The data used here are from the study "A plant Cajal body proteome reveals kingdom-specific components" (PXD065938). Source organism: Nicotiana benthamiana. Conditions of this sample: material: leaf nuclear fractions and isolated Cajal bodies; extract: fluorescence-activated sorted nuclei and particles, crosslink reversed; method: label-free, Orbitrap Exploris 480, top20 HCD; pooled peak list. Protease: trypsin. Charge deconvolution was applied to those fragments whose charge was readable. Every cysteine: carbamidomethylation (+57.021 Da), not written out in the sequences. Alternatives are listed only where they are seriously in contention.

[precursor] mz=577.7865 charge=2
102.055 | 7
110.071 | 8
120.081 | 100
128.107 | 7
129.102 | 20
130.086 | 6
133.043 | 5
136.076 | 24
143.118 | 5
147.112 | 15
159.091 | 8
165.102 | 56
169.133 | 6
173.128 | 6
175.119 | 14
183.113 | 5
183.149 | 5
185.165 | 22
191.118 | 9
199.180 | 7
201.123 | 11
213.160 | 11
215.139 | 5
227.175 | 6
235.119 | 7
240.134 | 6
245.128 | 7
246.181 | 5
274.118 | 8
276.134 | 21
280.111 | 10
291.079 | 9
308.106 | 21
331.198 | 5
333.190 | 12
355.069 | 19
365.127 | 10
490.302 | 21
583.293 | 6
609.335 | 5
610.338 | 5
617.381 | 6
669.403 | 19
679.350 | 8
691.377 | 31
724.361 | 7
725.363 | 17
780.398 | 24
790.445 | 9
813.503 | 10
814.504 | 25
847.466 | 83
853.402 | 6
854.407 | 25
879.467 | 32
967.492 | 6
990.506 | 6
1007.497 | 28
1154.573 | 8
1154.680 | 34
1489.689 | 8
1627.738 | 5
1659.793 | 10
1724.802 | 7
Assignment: FCGVSNPFVK [99%]
Elemental formula: C53H79N13O14S
Precursor mass error: -0.5 ppm
Cleavages seen: 7 of 9
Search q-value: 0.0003
Observed mass: 1153.558 Da
Peak annotations: 147.112 = y1, 246.181 = y2, 490.302 = y4, 691.377 = y6, 790.445 = y7, 847.466 = y8, 1007.497 = y9, 308.106 = b2, 365.127 = b3, 129.102 = y1-H2O, 130.086 = y1-NH3, 280.111 = a2, 120.081 = imm(F), 133.043 = imm(C(cam))